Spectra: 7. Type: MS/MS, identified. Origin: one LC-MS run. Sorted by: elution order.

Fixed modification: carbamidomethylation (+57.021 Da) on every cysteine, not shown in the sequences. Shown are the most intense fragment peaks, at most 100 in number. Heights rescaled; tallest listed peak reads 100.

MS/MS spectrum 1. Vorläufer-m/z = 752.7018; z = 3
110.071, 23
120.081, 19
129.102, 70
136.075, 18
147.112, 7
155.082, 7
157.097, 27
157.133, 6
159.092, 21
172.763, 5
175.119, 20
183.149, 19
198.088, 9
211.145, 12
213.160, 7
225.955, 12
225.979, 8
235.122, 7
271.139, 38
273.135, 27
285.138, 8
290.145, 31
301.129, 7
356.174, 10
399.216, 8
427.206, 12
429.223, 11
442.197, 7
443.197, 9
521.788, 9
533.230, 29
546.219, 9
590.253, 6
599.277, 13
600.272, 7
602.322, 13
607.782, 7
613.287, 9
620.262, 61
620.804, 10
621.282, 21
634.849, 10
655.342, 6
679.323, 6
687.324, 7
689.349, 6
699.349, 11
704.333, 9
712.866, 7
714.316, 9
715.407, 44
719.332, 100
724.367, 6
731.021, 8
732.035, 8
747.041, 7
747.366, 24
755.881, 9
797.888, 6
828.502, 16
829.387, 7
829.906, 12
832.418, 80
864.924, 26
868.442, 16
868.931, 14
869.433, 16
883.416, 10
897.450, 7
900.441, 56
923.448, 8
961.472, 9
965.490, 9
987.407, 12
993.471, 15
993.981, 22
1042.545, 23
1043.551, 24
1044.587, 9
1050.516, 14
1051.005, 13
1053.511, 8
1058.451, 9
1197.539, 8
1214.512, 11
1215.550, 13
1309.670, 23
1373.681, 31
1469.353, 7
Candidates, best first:
1. GVNWAAFHPSM(ox)PLIVSGADDR (99%)
Calculated monoisotopic mass: 2255.0793 Da
Share of listed intensity explained: 63%
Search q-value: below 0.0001
Residues the ladder does not order: G1-V2, A6-F7, P9-M11, P12-L13, G17-D19
Interpreted peaks: 175.119: y1, 290.145: y2, 533.230: y5, 620.262: y6, 719.332: y7, 832.418: y8, 1042.545: y10, 521.788: y10++, 1373.681: y13, 755.881: y14++, 864.924: y16++, 900.441: y17++, 993.471: y18++, 1050.516: y19++, 157.097: b2, 271.139: b3, 883.416: b8, 607.782: b11++, 1309.670: y13-CH4SO, 747.366: y14-NH3++, 868.442: y17-CH4SO++, 704.333: b13-NH3++, 129.102: a2, 183.149: int(PL-CO), 211.145: int(PL), 213.160: int(IV), 273.135: int(NW-CO), 301.129: int(NW), 356.174: int(AFH), 427.206: int(AAFH), 110.071: Imm-H, 120.081: Imm-F, 159.092: Imm-W, 993.981: y18++ isotope, 1043.551: y10 isotope

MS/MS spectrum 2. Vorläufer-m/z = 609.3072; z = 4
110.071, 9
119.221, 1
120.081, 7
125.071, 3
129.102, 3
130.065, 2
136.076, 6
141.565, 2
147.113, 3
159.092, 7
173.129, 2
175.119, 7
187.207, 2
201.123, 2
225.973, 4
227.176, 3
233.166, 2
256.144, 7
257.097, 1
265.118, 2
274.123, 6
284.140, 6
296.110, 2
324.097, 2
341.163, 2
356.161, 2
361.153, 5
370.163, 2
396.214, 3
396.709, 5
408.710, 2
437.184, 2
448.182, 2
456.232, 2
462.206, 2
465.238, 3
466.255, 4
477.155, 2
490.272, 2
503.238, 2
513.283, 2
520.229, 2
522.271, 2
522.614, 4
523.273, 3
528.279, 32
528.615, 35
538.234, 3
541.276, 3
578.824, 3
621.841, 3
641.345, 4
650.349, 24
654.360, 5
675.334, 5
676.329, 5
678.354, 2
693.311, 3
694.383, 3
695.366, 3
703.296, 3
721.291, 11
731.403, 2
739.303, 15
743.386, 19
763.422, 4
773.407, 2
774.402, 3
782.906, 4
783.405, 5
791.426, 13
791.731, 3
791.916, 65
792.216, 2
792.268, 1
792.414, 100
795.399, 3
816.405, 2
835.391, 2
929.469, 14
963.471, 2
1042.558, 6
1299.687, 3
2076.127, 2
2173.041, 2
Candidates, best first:
1. LCYTNSLPWGSLLHPTQGPHR (99%)
Calculated monoisotopic mass: 2433.2012 Da
Share of listed intensity explained: 77%
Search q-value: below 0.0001
Residues the ladder does not order: L1-C2, N5-S6, S11-L12, T16-Q17, G18-H20
Interpreted peaks: 175.119: y1, 466.255: y4, 695.366: y6, 792.414: y7, 396.709: y7++, 929.469: y8, 465.238: y8++, 1042.558: y9, 621.841: y11++, 1299.687: y12, 650.349: y12++, 743.386: y13++, 791.916: y14++, 528.279: y14+++, 274.123: b2, 437.184: b3, 538.234: b4, 739.303: b6, 774.402: y7-H2O, 456.232: y8-H2O++, 641.345: y12-H2O++, 782.906: y14-H2O++, 783.405: y14-NH3++, 520.229: b4-H2O, 721.291: b6-H2O, 173.129: int(SL-CO), 201.123: int(SL), 227.176: int(LL), 256.144: int(PW-CO), 265.118: int(YT), 284.140: int(PW), 341.163: int(PWG), 541.276: int(PWGSL), 654.360: int(PWGSLL), 110.071: Imm-H, 136.076: Imm-Y, 159.092: Imm-W, 528.615: y14+++ isotope

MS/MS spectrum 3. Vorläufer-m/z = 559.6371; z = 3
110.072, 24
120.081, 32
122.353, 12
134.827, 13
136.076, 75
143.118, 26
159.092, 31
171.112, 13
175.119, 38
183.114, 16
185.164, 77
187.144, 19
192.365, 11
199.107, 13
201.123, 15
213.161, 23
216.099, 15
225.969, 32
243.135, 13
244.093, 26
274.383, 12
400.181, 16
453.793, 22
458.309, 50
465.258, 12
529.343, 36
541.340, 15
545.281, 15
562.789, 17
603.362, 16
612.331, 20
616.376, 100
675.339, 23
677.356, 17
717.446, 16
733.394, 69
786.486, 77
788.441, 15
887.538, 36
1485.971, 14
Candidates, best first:
1. NEGVGGIYTGLSAGLLR (99%)
Calculated monoisotopic mass: 1675.8893 Da
Share of listed intensity explained: 48%
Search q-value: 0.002
Residues the ladder does not order: N1-E2, G3-V4, G5-Y8, G10-L11, G14-L16
Interpreted peaks: 175.119: y1, 458.309: y4, 529.343: y5, 616.376: y6, 786.486: y8, 887.538: y9, 244.093: b2, 400.181: b4, 216.099: a2, 143.118: int(GI-CO), 171.112: int(GI), 183.114: int(LS-H2O), 201.123: int(LS), 136.076: Imm-Y

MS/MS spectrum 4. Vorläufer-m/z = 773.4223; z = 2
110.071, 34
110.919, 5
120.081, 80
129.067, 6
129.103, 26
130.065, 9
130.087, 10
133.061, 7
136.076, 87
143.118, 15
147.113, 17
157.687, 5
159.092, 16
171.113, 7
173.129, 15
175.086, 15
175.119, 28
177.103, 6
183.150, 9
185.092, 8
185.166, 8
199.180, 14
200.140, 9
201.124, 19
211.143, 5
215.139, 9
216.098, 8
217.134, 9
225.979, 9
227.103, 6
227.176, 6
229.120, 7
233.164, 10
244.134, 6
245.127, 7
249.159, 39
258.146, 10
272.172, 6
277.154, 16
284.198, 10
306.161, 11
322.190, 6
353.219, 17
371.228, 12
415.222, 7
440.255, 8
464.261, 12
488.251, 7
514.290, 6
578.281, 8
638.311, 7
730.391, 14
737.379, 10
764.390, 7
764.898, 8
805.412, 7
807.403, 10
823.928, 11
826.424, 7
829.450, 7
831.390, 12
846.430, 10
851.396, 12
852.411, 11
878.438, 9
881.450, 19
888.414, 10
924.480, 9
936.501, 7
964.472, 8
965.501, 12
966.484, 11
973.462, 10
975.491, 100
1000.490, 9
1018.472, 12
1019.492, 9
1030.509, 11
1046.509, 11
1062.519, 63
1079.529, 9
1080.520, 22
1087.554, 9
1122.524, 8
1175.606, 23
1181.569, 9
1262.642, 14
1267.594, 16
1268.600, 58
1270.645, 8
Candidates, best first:
1. LGLSLSPAEVDAAFR (90%)
Calculated monoisotopic mass: 1544.8199 Da
Share of listed intensity explained: 32%
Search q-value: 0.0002
Residues the ladder does not order: L1-G2, E9-D11
Interpreted peaks: 175.119: y1, 322.190: y2, 464.261: y4, 807.403: y7, 878.438: y8, 975.491: y9, 488.251: y9++, 1062.519: y10, 1175.606: y11, 1262.642: y12, 171.113: b2, 284.198: b3, 371.228: b4, 353.219: b4-H2O, 143.118: a2, 764.898: precursor-NH3++, 258.146: int(GLS), 120.081: Imm-F

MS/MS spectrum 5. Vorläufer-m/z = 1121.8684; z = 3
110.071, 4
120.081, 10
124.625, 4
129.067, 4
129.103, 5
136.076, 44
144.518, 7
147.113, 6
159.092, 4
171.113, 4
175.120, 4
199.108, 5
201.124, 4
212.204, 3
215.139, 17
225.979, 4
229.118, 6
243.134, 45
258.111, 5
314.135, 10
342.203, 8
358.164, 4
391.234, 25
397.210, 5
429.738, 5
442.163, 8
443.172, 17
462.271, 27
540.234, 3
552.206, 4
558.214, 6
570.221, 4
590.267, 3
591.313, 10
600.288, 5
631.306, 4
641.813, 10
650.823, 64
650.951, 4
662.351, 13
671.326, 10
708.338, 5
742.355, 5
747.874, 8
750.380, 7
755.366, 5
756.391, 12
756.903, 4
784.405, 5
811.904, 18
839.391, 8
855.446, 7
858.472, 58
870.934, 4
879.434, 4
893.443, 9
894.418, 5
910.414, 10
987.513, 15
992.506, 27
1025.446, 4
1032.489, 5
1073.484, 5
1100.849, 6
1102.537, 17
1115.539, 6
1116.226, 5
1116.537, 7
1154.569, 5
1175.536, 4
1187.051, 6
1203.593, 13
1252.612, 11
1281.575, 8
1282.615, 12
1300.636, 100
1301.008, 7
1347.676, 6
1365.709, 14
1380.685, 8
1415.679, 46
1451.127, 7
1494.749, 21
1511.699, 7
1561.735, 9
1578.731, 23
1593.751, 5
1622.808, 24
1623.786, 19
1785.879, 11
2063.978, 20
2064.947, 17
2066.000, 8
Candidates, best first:
1. IEVEEALAHPYLEQYYDPTDEPVAEAPFK (99%)
Calculated monoisotopic mass: 3362.5871 Da
Share of listed intensity explained: 76%
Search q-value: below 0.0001
Residues the ladder does not order: I1-E2, P10-Y11, P22-V23, P27-F28
Interpreted peaks: 147.113: y1, 391.234: y3, 462.271: y4, 591.313: y5, 662.351: y6, 858.472: y8, 429.738: y8++, 987.513: y9, 1102.537: y10, 1203.593: y11, 1300.636: y12, 650.823: y12++, 1415.679: y13, 708.338: y13++, 1578.731: y14, 1511.699: y26++, 243.134: b2, 342.203: b3, 600.288: b5, 671.326: b6, 784.405: b7, 855.446: b8, 992.506: b9, 1252.612: b11, 1365.709: b12, 1494.749: b13, 747.874: b13++, 1622.808: b14, 811.904: b14++, 1785.879: b15, 893.443: b15++, 2063.978: b17, 1032.489: b17++, 129.103: y1-H2O, 1282.615: y12-H2O, 641.813: y12-H2O++, 1347.676: b12-H2O, 215.139: a2, 171.113: int(VA), 199.108: int(PT), 201.124: int(EV-CO), 229.118: int(EV), 314.135: int(DPT), 358.164: int(EVE), 397.210: int(EPVA), 442.163: int(YYD), 540.234: int(PTDEP), 570.221: int(QYYD), 631.306: int(PYLEQ), 110.071: Imm-H, 120.081: Imm-F, 136.076: Imm-Y

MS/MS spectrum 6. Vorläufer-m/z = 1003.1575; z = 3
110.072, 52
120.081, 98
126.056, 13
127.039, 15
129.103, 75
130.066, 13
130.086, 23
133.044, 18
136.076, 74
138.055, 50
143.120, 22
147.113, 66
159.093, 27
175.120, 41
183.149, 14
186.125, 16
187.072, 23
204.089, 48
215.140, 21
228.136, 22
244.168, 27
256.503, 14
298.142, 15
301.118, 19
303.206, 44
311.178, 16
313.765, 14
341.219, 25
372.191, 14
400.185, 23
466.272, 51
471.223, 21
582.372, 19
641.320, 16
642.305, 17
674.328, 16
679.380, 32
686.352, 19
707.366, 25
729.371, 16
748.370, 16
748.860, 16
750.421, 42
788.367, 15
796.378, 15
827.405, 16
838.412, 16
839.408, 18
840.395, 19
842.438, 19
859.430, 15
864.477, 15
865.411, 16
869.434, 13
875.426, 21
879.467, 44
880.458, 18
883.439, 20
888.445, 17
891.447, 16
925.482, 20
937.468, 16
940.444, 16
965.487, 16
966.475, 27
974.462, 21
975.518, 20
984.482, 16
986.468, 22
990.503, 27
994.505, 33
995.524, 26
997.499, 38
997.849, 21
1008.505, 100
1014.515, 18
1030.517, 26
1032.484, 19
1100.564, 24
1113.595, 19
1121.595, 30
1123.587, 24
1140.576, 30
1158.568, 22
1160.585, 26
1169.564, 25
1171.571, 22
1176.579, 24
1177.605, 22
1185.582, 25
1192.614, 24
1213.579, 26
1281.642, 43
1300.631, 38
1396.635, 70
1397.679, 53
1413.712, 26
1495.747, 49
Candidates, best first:
1. GENVATSEVADNLLVVDCIEEANVYGVK (99%)
Calculated monoisotopic mass: 3006.4492 Da
Share of listed intensity explained: 40%
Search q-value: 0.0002
Residues the ladder does not order: G1-E2, T6-L13, N23-V24, G26-V27
Interpreted peaks: 147.113: y1, 303.206: y3, 466.272: y4, 679.380: y6, 750.421: y7, 879.467: y8, 1008.505: y9, 1121.595: y10, 1281.642: y11, 641.320: y11++, 1396.635: y12, 748.370: y13++, 187.072: b2, 301.118: b3, 400.185: b4, 471.223: b5, 1300.631: b13, 1413.712: b14, 129.103: y1-H2O, 130.086: y1-NH3, 990.503: y9-H2O, 940.444: b10-H2O, 1495.747: b15-NH3, 372.191: a4, 997.499: precursor-NH3+++, 341.219: int(NLL), 133.044: Imm-C(cam), 136.076: Imm-Y

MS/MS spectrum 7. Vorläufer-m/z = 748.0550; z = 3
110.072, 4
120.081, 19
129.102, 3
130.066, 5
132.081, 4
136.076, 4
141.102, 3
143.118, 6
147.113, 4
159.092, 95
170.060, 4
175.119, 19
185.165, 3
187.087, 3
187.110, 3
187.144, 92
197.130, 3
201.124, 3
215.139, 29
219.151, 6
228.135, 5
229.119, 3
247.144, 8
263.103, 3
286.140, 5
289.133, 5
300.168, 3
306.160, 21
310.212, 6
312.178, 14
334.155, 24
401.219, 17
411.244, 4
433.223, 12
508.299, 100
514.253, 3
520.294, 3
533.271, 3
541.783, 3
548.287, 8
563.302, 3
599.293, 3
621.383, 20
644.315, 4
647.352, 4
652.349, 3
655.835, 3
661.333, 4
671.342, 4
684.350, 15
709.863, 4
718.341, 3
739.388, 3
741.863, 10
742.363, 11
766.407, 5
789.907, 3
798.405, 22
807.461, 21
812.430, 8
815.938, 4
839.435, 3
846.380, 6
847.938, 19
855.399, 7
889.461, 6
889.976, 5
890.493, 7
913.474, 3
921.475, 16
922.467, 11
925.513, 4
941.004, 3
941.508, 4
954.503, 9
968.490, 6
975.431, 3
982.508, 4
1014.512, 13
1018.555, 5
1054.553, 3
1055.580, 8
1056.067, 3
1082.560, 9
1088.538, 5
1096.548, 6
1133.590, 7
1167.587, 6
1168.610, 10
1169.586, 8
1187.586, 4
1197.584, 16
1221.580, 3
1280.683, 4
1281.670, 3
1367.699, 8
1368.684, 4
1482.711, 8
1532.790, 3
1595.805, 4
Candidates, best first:
1. TLWFVLDGIDQM(ox)WLPVHR (99%)
Calculated monoisotopic mass: 2241.1405 Da
Share of listed intensity explained: 76%
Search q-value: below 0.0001
Residues the ladder does not order: T1-L2
Interpreted peaks: 175.119: y1, 312.178: y2, 411.244: y3, 508.299: y4, 621.383: y5, 807.461: y6, 954.503: y7, 1082.560: y8, 541.783: y8++, 1197.584: y9, 599.293: y9++, 655.835: y10++, 1367.699: y11, 684.350: y11++, 1482.711: y12, 741.863: y12++, 1595.805: y13, 798.405: y13++, 847.938: y14++, 921.475: y15++, 1014.512: y16++, 215.139: b2, 401.219: b3, 548.287: b4, 647.352: b5, 1018.555: y8-CH4SO, 533.271: y8-NH3++, 1133.590: y9-CH4SO, 652.349: y11-CH4SO++, 709.863: y12-CH4SO++, 766.407: y13-CH4SO++, 815.938: y14-CH4SO++, 982.508: y16-CH4SO++, 197.130: b2-H2O, 187.144: a2, 520.294: a4, 201.124: int(LD-CO), 219.151: int(FV-CO), 229.119: int(LD), 247.144: int(FV), 286.140: int(LDG), 306.160: int(WF-CO), 310.212: int(LPV), 334.155: int(WF), 433.223: int(WFV), 110.072: Imm-H, 120.081: Imm-F, 159.092: Imm-W, 742.363: y12++ isotope

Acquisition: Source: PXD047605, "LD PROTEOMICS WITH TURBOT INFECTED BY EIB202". Derived from Scophthalmus maximus. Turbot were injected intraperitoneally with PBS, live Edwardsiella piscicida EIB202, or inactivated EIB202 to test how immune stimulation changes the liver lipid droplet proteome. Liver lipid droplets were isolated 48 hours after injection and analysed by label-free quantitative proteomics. Conditions of this sample: material: liver lipid droplets; time: 48 hours post-injection; treatment: PBS injection (control). Protease: trypsin. Tandem mass spectra were obtained on Q Exactive HF by means of HCD fragmentation.